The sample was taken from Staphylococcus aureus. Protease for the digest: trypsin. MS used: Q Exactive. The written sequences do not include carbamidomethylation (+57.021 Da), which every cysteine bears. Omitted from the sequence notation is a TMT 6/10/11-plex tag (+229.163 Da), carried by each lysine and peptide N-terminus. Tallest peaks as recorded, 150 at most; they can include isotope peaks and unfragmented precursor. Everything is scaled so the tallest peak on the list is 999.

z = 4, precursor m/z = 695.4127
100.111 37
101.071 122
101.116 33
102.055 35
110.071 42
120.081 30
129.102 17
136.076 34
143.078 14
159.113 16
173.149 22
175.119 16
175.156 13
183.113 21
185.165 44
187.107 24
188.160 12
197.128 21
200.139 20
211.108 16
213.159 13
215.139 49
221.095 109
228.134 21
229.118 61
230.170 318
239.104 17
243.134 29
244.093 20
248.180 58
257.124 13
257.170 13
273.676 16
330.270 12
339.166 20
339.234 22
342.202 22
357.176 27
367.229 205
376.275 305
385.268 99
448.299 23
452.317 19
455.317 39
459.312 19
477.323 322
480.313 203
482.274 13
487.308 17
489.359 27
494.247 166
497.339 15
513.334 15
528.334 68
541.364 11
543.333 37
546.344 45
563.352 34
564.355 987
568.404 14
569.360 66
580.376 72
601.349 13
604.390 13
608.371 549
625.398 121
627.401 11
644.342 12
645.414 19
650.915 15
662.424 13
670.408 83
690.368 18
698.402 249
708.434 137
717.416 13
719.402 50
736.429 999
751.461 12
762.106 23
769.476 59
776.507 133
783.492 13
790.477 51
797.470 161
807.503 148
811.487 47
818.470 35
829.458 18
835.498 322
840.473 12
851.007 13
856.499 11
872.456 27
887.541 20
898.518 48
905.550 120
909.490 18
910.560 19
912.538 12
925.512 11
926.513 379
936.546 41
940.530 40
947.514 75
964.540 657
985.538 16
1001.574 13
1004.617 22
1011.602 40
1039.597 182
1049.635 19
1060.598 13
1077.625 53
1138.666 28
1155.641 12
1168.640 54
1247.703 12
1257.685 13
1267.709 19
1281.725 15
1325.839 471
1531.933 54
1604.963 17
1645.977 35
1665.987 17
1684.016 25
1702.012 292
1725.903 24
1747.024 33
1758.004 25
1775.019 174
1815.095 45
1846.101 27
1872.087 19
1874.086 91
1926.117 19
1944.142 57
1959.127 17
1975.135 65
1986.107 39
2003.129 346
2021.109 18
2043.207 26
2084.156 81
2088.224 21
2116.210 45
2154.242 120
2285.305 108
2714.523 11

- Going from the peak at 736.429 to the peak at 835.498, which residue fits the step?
  Observed difference: 99.069. Matching residue: valine (V). Residue mass: 99.068.

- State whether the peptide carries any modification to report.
  No reportable modification.

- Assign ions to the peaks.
  376.275 y1, 477.323 y2, 564.355 y3, 776.507 y5, 905.550 y6, 1004.617 y7, 1247.703 y9, 1604.963 y10, 1702.012 y11, 1815.095 y12, 1944.142 y13, 2043.207 y14, 367.229 b1, 480.313 b2, 608.371 b3, 736.429 b4, 835.498 b5, 964.540 b6, 1077.625 b7, 1531.933 b9, 1645.977 b10, 1775.019 b11, 1874.086 b12, 2003.129 b13, 2116.210 b14, 459.312 y2-H2O, 546.344 y3-H2O, 273.676 y3-H2O++, 645.414 y4-H2O, 887.541 y6-H2O, 1684.016 y11-H2O, 1926.117 y13-H2O, 2154.242 y15-NH3, 719.402 b4-NH3, 818.470 b5-NH3, 947.514 b6-NH3, 1060.598 b7-NH3, 1758.004 b11-NH3, 1986.107 b13-NH3, 2285.305 b16-NH3, 339.234 a1, 452.317 a2, 580.376 a3, 708.434 a4, 807.503 a5, 936.546 a6, 1049.635 a7, 1747.024 a11, 1846.101 a12, 1975.135 a13, 2088.224 a14, 159.113 internal VS-CO, 185.165 internal IV-CO, 187.107 internal VS, 200.139 internal QV-CO, 211.108 internal VE-H2O, 213.159 internal IV, 215.139 internal EL-CO, 228.134 internal QV, 229.118 internal VE, 243.134 internal EL, 244.093 internal NE, 257.124 internal QQ, 339.166 internal QVE-H2O, 342.202 internal VEL, 357.176 internal QVE, 455.317 internal PK, 568.404 internal LPK, 569.360 internal PKN, 601.349 internal KNE, 698.402 internal PKNE, 797.470 internal PKNEV, 926.513 internal PKNEVE, 101.071 imm(Q), 102.055 imm(E), 110.071 imm(H), 230.170 whole tag

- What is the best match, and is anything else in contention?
  1. HLQQVELPKNEVEIVSTK	very high

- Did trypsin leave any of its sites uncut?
  missed=1; after K9.

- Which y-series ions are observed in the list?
  y1, y2, y3, y5, y6, y7, y9, y10, y11, y12, y13 and y14.

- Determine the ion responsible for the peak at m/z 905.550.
  Ion y6 is the peak at m/z 905.550: the last 6 residues (EIVSTK), charge 1+.